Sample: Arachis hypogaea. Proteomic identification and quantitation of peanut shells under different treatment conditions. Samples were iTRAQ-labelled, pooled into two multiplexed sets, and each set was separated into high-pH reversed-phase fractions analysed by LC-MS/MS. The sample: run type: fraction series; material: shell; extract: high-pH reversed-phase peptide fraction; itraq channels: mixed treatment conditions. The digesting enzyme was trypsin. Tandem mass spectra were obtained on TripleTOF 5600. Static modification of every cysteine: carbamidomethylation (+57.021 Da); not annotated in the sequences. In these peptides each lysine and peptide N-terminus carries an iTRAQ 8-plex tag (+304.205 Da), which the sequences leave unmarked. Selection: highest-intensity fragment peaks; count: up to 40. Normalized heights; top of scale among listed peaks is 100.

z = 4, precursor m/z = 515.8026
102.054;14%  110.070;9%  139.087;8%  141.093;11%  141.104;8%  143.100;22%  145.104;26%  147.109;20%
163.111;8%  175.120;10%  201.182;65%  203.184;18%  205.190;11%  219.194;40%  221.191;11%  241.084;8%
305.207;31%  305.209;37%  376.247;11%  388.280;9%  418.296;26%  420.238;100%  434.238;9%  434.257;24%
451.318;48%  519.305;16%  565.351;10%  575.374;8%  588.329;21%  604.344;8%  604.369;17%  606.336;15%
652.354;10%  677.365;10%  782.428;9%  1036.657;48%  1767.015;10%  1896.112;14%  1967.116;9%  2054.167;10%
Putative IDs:
1. LADKLESDEK - 99%
Mods: only the fixed ones | Calculated monoisotopic mass: 2059.1929 Da | Error: -5.6 ppm | Share of listed intensity explained: 23% | Bond coverage: 6 of 9 | Measured neutral mass: 2059.181 Da | Order not shown by the fragments: A2-D3, S7-E9
Marked peaks: y1 at 451.318 | b4 at 1036.657 | b1 at 418.296 | b3 at 604.369 | immonium E at 102.054 | y3-H2O at 677.365 | y4 at 782.428 | b5 2+ at 575.374